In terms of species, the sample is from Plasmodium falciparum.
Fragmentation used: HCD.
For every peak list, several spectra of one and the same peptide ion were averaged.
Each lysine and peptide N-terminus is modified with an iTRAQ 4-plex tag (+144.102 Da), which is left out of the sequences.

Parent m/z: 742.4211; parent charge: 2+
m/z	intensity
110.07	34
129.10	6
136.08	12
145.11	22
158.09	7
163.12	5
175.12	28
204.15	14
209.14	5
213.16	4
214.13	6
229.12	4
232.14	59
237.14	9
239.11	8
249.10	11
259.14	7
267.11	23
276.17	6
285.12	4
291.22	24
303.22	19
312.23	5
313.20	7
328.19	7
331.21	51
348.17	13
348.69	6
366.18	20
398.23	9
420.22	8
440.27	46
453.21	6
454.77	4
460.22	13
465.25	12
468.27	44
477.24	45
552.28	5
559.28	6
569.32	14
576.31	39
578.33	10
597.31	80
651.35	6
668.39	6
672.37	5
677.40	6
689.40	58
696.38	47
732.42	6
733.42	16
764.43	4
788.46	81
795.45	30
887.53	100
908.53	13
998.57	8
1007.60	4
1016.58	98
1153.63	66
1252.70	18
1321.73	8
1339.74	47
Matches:
1. SVHEVVLVGGSTR - confident
Modifications: only the fixed ones; Formula: C61[13C]3H110N19[15N]O20; Calculated monoisotopic mass: 1482.8276 Da; Backbone bonds with an ion: 11 of 12; Residues the ladder does not order: G10-S11
Fragment matches: 175.12 [y1], 276.17 [y2], 420.22 [y4], 477.24 [y5], 576.31 [y6], 689.40 [y7], 788.46 [y8], 887.53 [y9], 1016.58 [y10], 1153.63 [y11], 1252.70 [y12], 232.14 [b1], 331.21 [b2], 468.27 [b3], 597.31 [b4], 696.38 [b5], 795.45 [b6], 398.23 [b6++], 908.53 [b7], 454.77 [b7++], 1007.60 [b8], 158.09 [y1-NH3], 259.14 [y2-NH3], 460.22 [y5-NH3], 559.28 [y6-NH3], 672.37 [y7-NH3], 998.57 [y10-H2O], 313.20 [b2-H2O], 204.15 [a1], 303.22 [a2], 440.27 [a3], 569.32 [a4], 668.39 [a5], 733.42 [parent-H2O++], 209.14 [int(VH-CO)], 213.16 [int(VL)], 229.12 [int(EV)], 237.14 [int(VH)], 239.11 [int(HE-CO)], 249.10 [int(HE-H2O)], 267.11 [int(HE)], 312.23 [int(VVL)], 328.19 [int(EVV)], 348.17 [int(VHE-H2O)], 366.18 [int(VHE)], 465.25 [int(VHEV)], 110.07 [imm H], 145.11 [whole tag]